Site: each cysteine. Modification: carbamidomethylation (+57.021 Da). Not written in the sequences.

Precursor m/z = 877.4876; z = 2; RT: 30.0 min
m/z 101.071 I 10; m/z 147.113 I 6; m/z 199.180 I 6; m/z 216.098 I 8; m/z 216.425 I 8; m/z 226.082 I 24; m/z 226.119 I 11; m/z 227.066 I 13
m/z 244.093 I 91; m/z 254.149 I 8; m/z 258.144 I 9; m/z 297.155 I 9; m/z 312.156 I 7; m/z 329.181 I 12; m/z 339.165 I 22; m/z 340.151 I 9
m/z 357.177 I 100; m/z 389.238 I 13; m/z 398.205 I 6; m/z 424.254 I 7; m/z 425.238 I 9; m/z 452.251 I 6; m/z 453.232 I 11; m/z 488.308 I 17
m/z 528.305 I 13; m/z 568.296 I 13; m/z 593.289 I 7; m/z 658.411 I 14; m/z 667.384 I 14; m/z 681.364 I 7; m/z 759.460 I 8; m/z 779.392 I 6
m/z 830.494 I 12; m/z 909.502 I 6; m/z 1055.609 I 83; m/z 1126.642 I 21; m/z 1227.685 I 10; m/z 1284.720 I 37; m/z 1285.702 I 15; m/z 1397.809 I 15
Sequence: QDIIGTAPQATGIVLEK
Certainty: secure
Other contenders: none
Mods: none
Formula: C77H132N20O26
Intensity explained: 86%
Bond coverage: 12 of 16
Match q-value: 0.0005
Species: Anncaliia algerae
Neutral mass: 1752.961 Da
Annotation: 147.113 y1, 389.238 y3, 488.308 y4, 658.411 y6, 759.460 y7, 830.494 y8, 1055.609 y10, 528.305 y10^2+, 1126.642 y11, 1227.685 y12, 1284.720 y13, 1397.809 y14, 244.093 b2, 357.177 b3, 258.144 y2-H2O, 226.082 b2-H2O, 227.066 b2-NH3, 339.165 b3-H2O, 340.151 b3-NH3, 452.251 b4-H2O, 453.232 b4-NH3, 681.364 b7-H2O, 779.392 b8-NH3, 101.071 a1, 216.098 a2, 329.181 a3, 226.119 int(PQ), 297.155 int(APQ), 398.205 int(TAPQ)

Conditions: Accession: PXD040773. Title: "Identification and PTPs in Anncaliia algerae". Sample from Anncaliia algerae. Sample details: material: purified polar tubes from germinated spores; extract: sequential extract: 2.5% SDS, then 2.5% SDS with 100 mM DTT. The digesting enzyme was trypsin. The instrument was Q Exactive HF, and the fragmentation method was HCD.